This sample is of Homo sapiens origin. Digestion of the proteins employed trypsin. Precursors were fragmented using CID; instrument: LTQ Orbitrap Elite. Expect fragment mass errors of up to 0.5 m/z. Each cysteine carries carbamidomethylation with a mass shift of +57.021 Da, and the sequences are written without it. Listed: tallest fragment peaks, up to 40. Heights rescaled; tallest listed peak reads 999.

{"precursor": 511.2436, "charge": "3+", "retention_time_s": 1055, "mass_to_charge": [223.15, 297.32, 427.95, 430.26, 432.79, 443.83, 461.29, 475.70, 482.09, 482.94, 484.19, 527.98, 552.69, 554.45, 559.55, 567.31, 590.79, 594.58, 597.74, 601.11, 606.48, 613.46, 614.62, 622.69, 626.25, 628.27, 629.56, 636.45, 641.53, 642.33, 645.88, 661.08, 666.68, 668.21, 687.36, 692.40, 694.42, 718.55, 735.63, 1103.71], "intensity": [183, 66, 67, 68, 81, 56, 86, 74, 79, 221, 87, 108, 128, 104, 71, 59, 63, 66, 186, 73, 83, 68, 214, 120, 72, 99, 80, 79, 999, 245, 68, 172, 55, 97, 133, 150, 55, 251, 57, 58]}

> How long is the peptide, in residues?
14 residues long.

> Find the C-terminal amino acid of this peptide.
K = lysine.

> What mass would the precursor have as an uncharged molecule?
Neutral mass: 1530.709 Da; formula: (m/z − 1.00728) × 3.

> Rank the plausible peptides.
SYSSGHVHLSSENK (almost certain, 99%)

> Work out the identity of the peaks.
mz,ion
554.45,y10++
597.74,y11++
641.53,y12++
482.09,b5
718.55,b7
636.45,b12++
601.11,b6-H2O
475.70,b9-H2O++
223.15,a2

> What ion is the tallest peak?
You are looking at y12++ at m/z 641.53, which corresponds to the last 12 residues (SSGHVHLSSENK), charge 2+.

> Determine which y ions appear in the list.
y10, y11 and y12.